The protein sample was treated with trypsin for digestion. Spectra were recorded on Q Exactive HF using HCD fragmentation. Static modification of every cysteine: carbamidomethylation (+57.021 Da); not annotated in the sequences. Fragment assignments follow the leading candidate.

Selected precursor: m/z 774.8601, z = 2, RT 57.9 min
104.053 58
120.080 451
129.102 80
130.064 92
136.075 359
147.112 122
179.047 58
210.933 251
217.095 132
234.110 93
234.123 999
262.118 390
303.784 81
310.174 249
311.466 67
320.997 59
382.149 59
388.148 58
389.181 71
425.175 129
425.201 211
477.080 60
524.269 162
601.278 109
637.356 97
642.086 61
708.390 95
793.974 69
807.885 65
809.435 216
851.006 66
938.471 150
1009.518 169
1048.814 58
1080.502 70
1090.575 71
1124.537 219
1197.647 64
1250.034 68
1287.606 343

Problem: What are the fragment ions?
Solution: Imm-F (120.080); y1-H2O+ (129.102); Imm-Y (136.075); y1+ (147.112); a2+ (234.123); b2+ (262.118); y2+ (310.174); b3+ (425.175); y3+ (425.201); y4+ (524.269); y5+ (637.356); y6+ (708.390); y7+ (809.435); y8+ (938.471); y9+ (1009.518); y11+ (1287.606)

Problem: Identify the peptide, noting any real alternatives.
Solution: NFYDAETALVDYK
Estimated probability: 0.99
Also possible: none

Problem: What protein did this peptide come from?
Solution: Serpin B6-like (LOC116303479, A0A6P8IPU0, Actinia tenebrosa), residues 190 to 202.

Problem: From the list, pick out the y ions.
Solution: y1, y2, y3, y4, y5, y6, y7, y8, y9 and y11.